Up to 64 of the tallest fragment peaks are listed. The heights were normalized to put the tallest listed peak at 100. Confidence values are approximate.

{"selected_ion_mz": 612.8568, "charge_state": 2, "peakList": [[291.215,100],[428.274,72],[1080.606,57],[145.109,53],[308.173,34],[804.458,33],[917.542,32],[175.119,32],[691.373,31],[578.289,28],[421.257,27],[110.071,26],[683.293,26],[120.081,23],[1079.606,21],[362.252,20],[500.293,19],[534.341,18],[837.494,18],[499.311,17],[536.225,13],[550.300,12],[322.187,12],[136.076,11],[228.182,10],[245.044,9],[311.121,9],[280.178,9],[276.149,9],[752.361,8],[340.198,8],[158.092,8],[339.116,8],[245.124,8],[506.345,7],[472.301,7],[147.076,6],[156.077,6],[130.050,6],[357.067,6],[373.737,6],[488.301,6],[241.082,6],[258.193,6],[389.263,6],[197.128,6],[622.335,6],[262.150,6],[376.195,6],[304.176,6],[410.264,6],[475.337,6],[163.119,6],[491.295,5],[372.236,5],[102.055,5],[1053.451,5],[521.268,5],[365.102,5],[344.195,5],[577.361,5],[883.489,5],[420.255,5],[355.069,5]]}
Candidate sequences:
1) (+144.10)-YLLIGSATSR - 99%
Mods: an iTRAQ 4-plex tag on the N-terminus | Intensity explained: 35% | Backbone bonds with an ion: 7 of 9 | From protein: Zona pellucida sperm-binding protein 3 receptor (Zp3r, Q60736) | Residues: 127-136 | Neutral mass: 1223.699 Da | Peptide ends: one end was not made by the enzyme | Residues whose order the peaks leave open: S6-T8
Identified fragments:
175.119 → y1
262.150 → y2
521.268 → y5
578.289 → y6
691.373 → y7
804.458 → y8
917.542 → y9
308.173 → b1
421.257 → b2
534.341 → b3
158.092 → y1-NH3
245.124 → y2-NH3
280.178 → a1
506.345 → a3
136.076 → immonium Y
145.109 → intact tag

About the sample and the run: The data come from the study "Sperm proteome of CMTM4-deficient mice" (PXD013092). This sample is of Mus musculus origin. Conditions of this sample: material: sperm; itraq mix: Cmtm4 knockout and wild type. Digestion protease: trypsin. Measured on Q Exactive.